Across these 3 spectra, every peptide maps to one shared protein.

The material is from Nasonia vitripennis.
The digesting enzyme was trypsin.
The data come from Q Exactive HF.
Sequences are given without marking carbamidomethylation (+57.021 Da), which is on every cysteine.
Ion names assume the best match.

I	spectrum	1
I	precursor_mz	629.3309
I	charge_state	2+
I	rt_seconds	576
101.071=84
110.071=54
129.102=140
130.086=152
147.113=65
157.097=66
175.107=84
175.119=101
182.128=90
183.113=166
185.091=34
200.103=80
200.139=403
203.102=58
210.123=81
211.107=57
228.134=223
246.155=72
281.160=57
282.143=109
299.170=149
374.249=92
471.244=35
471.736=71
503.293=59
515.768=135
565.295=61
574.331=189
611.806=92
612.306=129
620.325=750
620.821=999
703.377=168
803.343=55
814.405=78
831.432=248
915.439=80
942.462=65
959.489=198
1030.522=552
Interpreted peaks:
y1 175.119
y2 246.155
y3 374.249
y4 503.293
y5 574.331
y6 703.377
y7 831.432
y8 959.489
y9 1030.522
y9^2+ 515.768
y10^2+ 565.295
b2 228.134
b3 299.170
y7-NH3 814.405
y8-NH3 942.462
y8-H2O^2+ 471.244
y8-NH3^2+ 471.736
b2-H2O 210.123
b2-NH3 211.107
b3-H2O 281.160
b3-NH3 282.143
a1 101.071
a2 200.139
precursor-H2O^2+ 620.325
precursor-NH3^2+ 620.821
int AQ 200.103
Putative peptide: QVAQQEAEKAR (99%)

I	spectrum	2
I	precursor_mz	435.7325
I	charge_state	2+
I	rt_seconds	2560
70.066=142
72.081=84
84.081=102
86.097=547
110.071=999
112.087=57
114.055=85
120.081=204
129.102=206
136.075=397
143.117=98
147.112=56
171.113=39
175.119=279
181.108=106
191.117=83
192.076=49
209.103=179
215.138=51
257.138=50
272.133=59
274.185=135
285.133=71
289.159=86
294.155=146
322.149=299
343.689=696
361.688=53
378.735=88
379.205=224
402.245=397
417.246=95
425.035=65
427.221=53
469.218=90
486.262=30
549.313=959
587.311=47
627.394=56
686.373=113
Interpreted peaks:
y1 175.119
y2 289.159
y3 402.245
y4 549.313
y5 686.373
y5^2+ 343.689
y6^2+ 379.205
b1 114.055
b3 322.149
b4 469.218
y2-NH3 272.133
a3 294.155
precursor-NH3^2+ 427.221
int AH-CO 181.108
int AH 209.103
int HF-CO 257.138
int HF 285.133
immonium L/I 86.097
immonium H 110.071
immonium R-NH3 112.087
immonium F 120.081
Putative peptide: (ac)-AAHFLNR (99%)

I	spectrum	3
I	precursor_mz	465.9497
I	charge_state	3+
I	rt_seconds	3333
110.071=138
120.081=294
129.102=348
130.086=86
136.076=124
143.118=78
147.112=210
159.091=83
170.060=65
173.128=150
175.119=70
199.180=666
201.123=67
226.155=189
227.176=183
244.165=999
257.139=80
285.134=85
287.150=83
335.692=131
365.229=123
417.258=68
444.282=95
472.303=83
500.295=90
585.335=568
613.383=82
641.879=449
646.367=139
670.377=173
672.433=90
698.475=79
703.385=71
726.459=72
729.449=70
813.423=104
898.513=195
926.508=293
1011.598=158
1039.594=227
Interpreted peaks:
y1 147.112
y2 244.165
y4 444.282
y6 670.377
y6^2+ 335.692
y10^2+ 585.335
y11^2+ 641.879
b2 227.176
b6 726.459
b9 1039.594
y1-H2O 129.102
y1-NH3 130.086
y2-H2O 226.155
a2 199.180
a6 698.475
a9 1011.598
int SL-CO 173.128
int SL 201.123
int LFR 417.258
int FRPV 500.295
immonium F 120.081
Putative peptide: ILFRPVPESLPK (99%)

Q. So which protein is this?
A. Prohibitin (100114121, A0A7M7QX96).

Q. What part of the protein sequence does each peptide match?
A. AAHFLNR (2-8), ILFRPVPESLPK (94-105), QVAQQEAEKAR (187-197).

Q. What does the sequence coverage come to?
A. The peptides include 30 of the 272 residues of the protein (11%).